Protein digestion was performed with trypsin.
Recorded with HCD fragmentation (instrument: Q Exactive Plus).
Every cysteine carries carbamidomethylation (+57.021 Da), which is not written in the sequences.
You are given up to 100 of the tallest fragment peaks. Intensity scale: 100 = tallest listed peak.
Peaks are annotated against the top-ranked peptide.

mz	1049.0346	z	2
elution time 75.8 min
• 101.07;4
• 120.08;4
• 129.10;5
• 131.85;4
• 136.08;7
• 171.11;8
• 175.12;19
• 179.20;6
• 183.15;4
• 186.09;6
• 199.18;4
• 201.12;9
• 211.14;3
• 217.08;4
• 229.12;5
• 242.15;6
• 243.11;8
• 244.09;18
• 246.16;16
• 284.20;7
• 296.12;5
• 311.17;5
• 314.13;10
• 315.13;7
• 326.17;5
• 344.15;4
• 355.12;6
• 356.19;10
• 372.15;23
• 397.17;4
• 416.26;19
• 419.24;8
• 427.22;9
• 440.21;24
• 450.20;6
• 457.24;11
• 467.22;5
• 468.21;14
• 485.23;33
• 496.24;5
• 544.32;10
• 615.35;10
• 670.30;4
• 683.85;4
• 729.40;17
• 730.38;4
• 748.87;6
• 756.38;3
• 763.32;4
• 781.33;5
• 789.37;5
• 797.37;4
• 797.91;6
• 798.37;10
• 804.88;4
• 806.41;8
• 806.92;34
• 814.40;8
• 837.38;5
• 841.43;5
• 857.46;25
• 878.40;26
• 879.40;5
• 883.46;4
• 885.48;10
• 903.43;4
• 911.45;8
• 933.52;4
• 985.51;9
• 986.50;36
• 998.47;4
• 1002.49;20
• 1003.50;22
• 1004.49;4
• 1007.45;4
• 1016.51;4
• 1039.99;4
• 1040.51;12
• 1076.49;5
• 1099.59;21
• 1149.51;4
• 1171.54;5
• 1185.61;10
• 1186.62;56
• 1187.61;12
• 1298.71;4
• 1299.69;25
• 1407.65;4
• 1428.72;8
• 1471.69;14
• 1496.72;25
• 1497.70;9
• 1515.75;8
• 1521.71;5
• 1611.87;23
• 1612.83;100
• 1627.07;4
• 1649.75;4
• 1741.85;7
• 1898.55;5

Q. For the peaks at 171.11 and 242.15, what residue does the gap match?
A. The gap is 71.04, which matches alanine (A), residue mass 71.04.

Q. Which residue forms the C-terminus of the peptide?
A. Arginine, symbol R.

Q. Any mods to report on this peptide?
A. Yes. On the peptide: deamidation on Q12.

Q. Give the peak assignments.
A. 101.07 = immonium Q; 171.11 = b2; 175.12 = y1; 186.09 = AN internal; 201.12 = LS internal; 217.08 = SE internal; 242.15 = b3; 243.11 = QN internal; 244.09 = NE internal; 246.16 = y2; 296.12 = EPS-H2O internal; 314.13 = EPS internal; 315.13 = ANE internal; 356.19 = b4; 372.15 = Q[Deamidated]QN internal; 416.26 = y4; 427.22 = PSEL internal; 457.24 = a5; 467.22 = b5-H2O; 468.21 = b5-NH3; 485.23 = b5; 544.32 = y5; 615.35 = y6; 729.40 = y7; 781.33 = b8-NH3; 797.91 = y15-H2O++; 798.37 = b8; 806.92 = y15++; 857.46 = y8; 911.45 = b9; 986.50 = y9; 998.47 = b10; 1040.51 = prec-NH3++; 1099.59 = y10; 1186.62 = y11; 1299.69 = y12; 1612.83 = y15; 1741.85 = y16

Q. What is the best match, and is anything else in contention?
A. IGANEPSELSIQ[Deamidated]QNAQGLAR
Match confidence: near certain, 98%

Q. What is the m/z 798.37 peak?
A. m/z 798.37 represents b8, namely the first 8 residues (IGANEPSE), charge 1+.